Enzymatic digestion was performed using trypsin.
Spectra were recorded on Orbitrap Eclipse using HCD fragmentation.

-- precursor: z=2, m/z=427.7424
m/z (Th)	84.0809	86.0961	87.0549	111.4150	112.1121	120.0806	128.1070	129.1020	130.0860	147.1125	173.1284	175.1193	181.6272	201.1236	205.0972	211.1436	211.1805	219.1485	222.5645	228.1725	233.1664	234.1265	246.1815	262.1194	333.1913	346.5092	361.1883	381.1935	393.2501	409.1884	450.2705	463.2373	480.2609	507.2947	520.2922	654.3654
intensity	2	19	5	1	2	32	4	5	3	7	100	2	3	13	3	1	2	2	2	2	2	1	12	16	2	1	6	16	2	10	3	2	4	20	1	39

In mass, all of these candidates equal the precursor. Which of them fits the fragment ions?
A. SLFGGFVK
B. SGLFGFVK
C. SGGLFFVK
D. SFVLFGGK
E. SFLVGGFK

Pick A, SLFGGFVK. b and y ions that find a matching peak: 7 for A, 4 for B, 3 for C, 1 for D and 2 for E.

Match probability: 99%
What each peak is: 147.1125 y1, 246.1815 y2, 393.2501 y3, 450.2705 y4, 507.2947 y5, 654.3654 y6, 201.1236 b2, 129.1020 y1-H2O, 130.0860 y1-NH3, 228.1725 y2-H2O, 173.1284 a2, 205.0972 FG internal, 262.1194 FGG internal, 361.1883 GGFV internal, 409.1884 FGGF internal, 84.0809 imm(K-NH3), 86.0961 imm(L/I), 120.0806 imm(F)